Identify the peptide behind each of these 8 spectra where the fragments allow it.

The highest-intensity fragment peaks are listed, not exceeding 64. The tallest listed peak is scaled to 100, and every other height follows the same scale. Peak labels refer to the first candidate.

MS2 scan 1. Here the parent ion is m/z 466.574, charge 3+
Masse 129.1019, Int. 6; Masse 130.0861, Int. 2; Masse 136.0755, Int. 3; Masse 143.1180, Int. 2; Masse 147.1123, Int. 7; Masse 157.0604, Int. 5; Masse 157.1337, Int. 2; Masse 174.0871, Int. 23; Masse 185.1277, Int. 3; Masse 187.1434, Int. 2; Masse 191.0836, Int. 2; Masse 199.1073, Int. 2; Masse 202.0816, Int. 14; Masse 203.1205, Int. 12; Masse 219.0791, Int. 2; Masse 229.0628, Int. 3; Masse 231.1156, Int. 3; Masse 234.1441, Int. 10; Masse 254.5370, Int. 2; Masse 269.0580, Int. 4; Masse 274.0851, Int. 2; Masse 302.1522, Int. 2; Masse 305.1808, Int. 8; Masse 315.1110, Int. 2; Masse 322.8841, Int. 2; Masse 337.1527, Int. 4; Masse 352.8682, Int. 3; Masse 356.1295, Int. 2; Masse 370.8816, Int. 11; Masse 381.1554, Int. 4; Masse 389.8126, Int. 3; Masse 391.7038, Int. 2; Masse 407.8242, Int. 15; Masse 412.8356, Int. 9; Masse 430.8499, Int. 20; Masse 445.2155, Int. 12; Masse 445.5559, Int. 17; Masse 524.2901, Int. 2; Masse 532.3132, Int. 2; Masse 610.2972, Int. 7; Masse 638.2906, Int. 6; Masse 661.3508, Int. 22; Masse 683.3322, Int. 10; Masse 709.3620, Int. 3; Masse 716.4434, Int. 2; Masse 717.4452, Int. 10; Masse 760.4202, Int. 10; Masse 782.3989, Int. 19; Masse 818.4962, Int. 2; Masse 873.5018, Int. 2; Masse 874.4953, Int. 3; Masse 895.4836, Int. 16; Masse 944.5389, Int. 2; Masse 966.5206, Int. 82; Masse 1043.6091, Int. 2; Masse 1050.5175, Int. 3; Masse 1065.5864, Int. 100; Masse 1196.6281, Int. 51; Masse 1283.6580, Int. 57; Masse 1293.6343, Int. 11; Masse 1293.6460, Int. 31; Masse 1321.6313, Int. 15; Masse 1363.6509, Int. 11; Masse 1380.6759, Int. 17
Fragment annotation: 147.1123: y1, 234.1441: y2, 305.1808: y3, 683.3322: y6, 782.3989: y7, 391.7038: y7(2+), 895.4836: y8, 966.5206: y9, 1065.5864: y10, 1196.6281: y11, 1283.6580: y12, 202.0816: b2, 129.1019: y1-H2O, 130.0861: y1-NH3, 524.2901: y10-H2O(2+), 315.1110: b3-H2O, 174.0871: a2, 157.1337: internal AL-CO, 185.1277: internal AL, 191.0836: internal SM-CO, 203.1205: internal MV-CO, 219.0791: internal SM, 231.1156: internal MV, 302.1522: internal MVA
Suggested sequence: NSMVALVENLASK and a sodium ion in place of a proton (+21.982 Da), position not fixed by the fragments (prob. 0.90)

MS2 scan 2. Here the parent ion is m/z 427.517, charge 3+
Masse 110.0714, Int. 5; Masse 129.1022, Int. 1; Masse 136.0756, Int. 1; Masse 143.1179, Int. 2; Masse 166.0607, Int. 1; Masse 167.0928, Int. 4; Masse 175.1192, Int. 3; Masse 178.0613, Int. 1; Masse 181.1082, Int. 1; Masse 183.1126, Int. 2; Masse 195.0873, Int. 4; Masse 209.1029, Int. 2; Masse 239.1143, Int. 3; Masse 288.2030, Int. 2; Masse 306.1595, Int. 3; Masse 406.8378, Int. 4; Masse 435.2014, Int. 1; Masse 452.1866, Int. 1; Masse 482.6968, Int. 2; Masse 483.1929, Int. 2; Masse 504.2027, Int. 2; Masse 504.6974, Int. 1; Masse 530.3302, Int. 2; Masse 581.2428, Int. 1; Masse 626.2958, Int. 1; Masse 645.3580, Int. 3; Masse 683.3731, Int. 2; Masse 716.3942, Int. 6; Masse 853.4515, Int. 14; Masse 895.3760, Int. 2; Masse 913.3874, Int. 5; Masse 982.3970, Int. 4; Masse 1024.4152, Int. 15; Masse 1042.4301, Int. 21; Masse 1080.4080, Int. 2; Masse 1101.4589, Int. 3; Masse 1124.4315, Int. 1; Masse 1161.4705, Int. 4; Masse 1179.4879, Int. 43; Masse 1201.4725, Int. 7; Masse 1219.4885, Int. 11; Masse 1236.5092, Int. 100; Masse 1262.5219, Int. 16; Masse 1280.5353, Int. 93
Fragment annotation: 175.1192: y1, 306.1595: y2, 435.2014: y3, 1042.4301: y8, 1179.4879: y9, 239.1143: b2, 1024.4152: y8-H2O, 1161.4705: y9-H2O, 581.2428: y9-H2O(2+), 1280.5353: precursor, 110.0714: immonium H
Suggested sequence: THEAQIQEMR and a calcium ion in place of two protons (+37.947 Da), position not fixed by the fragments (prob. 0.90)

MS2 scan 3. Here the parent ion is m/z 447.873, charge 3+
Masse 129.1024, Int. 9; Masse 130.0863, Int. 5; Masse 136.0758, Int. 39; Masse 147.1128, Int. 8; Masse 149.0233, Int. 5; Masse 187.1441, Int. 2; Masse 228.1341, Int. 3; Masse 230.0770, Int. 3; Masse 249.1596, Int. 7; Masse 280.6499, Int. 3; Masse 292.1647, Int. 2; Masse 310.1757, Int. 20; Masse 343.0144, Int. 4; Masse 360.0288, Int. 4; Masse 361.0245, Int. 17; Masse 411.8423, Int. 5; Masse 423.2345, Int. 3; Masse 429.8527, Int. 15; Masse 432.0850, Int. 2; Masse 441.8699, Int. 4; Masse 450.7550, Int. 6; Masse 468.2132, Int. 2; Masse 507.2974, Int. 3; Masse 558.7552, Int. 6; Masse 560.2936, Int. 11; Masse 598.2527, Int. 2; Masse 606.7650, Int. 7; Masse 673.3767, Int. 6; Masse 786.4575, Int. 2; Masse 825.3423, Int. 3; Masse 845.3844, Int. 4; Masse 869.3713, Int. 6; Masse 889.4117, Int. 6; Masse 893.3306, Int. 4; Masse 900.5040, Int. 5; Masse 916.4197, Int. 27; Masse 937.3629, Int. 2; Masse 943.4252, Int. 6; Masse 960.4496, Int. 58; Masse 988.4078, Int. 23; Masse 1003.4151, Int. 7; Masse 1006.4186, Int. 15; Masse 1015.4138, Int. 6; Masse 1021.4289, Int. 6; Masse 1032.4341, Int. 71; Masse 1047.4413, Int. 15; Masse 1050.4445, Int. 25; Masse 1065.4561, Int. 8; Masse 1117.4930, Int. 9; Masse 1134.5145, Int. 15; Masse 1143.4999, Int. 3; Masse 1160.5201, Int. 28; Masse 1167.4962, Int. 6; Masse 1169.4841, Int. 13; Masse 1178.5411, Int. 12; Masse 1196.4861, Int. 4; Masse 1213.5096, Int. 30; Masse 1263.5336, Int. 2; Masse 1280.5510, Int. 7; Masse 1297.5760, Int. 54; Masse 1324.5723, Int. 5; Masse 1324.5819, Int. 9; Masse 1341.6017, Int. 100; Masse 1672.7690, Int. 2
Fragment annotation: 147.1128: y1, 310.1757: y2, 1065.4561: y8, 1178.5411: y9, 1032.4341: b8, 129.1024: y1-H2O, 130.0863: y1-NH3, 292.1647: y2-H2O, 1047.4413: y8-H2O, 1160.5201: y9-H2O, 1015.4138: b8-NH3, 249.1596: a2, 441.8699: precursor-H2O(3+), 1341.6017: precursor, 136.0758: immonium Y
Suggested sequence: YLYLTPQDYK with a calcium ion in place of two protons (+37.947 Da); the site is not settled (prob. 0.30)

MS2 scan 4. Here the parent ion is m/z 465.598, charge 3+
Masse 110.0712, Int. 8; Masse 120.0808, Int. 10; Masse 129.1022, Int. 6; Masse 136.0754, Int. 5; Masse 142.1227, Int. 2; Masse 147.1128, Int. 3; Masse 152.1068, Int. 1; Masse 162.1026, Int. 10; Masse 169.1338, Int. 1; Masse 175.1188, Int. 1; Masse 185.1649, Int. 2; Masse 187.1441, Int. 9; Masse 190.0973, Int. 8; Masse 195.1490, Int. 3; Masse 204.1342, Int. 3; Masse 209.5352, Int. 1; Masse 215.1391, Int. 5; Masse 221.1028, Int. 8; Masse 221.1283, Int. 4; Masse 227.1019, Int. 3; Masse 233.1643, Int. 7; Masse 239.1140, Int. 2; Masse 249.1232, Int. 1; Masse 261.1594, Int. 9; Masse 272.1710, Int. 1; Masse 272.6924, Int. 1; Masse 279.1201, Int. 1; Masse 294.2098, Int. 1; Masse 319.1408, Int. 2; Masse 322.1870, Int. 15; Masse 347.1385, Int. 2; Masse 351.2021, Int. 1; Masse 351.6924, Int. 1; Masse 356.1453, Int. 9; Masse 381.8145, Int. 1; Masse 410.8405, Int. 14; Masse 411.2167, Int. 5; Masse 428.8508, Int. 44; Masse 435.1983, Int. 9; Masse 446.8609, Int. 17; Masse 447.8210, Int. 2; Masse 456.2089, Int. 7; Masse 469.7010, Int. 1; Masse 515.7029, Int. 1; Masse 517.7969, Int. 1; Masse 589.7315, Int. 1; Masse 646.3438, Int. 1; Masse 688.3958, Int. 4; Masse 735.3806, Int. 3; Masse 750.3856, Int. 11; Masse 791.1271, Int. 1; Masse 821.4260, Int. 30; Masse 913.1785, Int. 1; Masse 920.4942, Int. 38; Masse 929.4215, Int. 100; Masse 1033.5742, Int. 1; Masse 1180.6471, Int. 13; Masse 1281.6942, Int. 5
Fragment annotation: 175.1188: y1, 322.1870: y2, 750.3856: y5, 821.4260: y6, 411.2167: y6(2+), 920.4942: y7, 1033.5742: y8, 1180.6471: y9, 1281.6942: y10, 215.1391: b2, 187.1441: a2, 120.0808: immonium F
Suggested sequence: LTFLVAQK[+57.0215]DFR (prob. 0.50); alternatively LTFLVAQKD[+57.0215]FR (prob. 0.25)
Same sequence; the site is what is uncertain.

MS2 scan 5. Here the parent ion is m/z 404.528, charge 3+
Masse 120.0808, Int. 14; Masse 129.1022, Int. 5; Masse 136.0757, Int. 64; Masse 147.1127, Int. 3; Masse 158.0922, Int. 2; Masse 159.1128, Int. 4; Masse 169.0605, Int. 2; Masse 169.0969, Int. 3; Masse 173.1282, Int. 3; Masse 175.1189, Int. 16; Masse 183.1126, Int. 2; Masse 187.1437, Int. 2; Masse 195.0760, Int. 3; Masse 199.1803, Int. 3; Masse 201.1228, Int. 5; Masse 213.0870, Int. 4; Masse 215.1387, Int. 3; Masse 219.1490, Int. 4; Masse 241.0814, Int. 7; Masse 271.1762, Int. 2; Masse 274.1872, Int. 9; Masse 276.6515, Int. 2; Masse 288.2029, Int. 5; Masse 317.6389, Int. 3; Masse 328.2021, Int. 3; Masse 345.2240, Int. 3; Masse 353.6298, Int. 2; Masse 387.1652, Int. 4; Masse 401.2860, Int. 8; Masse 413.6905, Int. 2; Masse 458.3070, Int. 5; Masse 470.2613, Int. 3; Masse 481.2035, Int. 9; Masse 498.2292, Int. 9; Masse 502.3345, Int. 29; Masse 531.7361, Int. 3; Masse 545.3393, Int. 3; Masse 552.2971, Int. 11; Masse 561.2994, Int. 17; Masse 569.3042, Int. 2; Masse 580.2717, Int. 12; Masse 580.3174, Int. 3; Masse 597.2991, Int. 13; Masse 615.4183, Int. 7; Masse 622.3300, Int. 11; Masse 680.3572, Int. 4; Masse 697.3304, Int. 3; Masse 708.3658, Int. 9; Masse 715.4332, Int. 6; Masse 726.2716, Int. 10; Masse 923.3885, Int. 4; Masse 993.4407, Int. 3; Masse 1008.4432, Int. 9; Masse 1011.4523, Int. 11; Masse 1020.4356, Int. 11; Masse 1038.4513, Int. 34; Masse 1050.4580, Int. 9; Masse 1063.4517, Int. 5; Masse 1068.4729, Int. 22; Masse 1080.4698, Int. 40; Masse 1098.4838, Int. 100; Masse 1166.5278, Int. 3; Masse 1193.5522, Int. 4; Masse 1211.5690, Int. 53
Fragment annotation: 175.1189: y1, 274.1872: y2, 345.2240: y3, 458.3070: y4, 545.3393: y5, 413.6905: y7(2+), 1011.4523: y9, 1098.4838: y10, 201.1228: b2, 158.0922: y1-NH3, 923.3885: y8-NH3, 993.4407: y9-H2O, 1080.4698: y10-H2O, 183.1126: b2-H2O, 1020.4356: b10-NH3, 173.1282: a2, 1211.5690: precursor
Suggested sequence: ISANENSLAVR with a calcium ion in place of two protons (+37.947 Da) (unlocalised) (prob. 0.90)

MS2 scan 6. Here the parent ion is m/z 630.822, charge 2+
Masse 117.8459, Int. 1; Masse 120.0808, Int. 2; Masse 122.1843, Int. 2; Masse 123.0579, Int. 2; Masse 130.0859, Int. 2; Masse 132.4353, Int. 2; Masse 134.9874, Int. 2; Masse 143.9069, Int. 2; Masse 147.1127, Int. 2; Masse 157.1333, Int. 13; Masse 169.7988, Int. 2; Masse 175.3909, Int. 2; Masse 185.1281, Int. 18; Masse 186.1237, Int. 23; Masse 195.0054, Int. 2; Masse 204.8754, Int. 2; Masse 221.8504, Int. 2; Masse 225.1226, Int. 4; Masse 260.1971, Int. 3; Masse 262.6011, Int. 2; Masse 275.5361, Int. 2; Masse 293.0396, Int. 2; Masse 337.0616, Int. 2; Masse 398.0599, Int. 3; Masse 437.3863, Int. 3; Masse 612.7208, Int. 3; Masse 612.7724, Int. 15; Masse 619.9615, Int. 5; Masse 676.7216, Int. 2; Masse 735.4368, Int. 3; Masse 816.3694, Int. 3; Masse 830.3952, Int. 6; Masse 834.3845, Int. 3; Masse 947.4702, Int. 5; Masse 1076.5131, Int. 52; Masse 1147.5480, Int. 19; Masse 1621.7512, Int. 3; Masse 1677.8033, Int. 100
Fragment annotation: 147.1127: y1, 947.4702: y8, 1076.5131: y9, 1147.5480: y10, 185.1281: b2, 130.0859: y1-NH3, 157.1333: a2
Suggested sequence: LAEAERVGLHK and a calcium ion in place of two protons (+37.947 Da), position not fixed by the fragments (prob. 0.40)

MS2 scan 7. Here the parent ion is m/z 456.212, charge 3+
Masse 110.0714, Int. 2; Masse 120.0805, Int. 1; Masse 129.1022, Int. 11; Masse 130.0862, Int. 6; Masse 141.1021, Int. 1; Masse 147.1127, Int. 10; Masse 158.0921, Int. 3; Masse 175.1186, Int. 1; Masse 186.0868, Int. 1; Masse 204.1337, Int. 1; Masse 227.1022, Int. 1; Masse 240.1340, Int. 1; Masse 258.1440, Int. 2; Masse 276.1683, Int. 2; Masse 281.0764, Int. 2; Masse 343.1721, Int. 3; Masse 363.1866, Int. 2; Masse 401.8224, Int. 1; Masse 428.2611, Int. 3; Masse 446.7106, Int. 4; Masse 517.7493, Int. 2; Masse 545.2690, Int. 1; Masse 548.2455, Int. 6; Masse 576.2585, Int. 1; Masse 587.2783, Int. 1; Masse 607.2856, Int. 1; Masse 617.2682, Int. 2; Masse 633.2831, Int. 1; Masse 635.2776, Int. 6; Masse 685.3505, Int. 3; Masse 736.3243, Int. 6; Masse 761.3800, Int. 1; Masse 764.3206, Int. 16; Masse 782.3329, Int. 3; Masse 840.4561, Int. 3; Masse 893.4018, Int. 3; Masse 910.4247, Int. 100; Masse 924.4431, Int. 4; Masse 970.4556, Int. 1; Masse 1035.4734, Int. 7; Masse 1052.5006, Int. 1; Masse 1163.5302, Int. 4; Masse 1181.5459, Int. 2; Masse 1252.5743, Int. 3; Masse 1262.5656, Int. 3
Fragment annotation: 147.1127: y1, 576.2585: y5, 761.3800: y6, 924.4431: y7, 1052.5006: y8, 1181.5459: y9, 1252.5743: y10, 186.0868: b2, 129.1022: y1-H2O, 130.0862: y1-NH3, 1035.4734: y8-NH3, 517.7493: y8-H2O(2+), 1163.5302: y9-H2O, 158.0921: a2
Suggested sequence: NAEQYK[+57.0215]DQADK (prob. 0.25); alternatively NAEQYKDQAD[+57.0215]K (prob. 0.25); alternatively NAEQYKD[+57.0215]QADK (prob. 0.20)
Same sequence; the site is what is uncertain.

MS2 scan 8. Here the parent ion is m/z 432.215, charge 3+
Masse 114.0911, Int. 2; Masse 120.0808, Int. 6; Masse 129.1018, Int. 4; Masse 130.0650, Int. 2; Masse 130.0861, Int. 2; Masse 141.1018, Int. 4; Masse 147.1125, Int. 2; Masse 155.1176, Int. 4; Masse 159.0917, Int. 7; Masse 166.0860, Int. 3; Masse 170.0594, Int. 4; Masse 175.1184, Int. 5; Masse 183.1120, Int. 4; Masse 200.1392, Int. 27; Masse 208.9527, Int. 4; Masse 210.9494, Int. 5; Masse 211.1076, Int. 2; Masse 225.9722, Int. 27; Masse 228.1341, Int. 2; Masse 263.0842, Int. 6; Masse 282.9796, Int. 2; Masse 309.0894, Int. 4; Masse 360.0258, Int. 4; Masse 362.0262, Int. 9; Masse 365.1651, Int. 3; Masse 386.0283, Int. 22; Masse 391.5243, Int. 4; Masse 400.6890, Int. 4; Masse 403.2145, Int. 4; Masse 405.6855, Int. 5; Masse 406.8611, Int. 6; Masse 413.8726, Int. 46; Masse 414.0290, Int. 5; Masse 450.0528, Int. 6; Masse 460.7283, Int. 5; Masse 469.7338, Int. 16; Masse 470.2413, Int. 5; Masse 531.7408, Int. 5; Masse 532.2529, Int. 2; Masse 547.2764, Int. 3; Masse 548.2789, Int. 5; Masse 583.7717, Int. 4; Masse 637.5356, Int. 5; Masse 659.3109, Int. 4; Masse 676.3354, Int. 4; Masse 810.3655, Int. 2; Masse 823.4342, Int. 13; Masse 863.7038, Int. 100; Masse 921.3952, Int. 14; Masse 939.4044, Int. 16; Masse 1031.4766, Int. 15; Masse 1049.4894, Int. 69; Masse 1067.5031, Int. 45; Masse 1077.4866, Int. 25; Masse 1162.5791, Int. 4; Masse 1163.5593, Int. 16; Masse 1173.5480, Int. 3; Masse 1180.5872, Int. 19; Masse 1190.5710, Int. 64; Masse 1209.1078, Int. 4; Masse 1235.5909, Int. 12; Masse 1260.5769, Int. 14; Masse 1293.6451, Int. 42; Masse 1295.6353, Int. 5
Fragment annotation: none
Suggested sequence: not identified

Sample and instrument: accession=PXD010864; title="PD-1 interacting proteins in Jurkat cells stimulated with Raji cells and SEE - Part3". Derived from Homo sapiens. Proteins were subjected to digestion with trypsin. Mass spectrometer: Orbitrap Fusion Lumos. Fragment peaks have been charge-reduced to 1+ wherever their charge could be determined.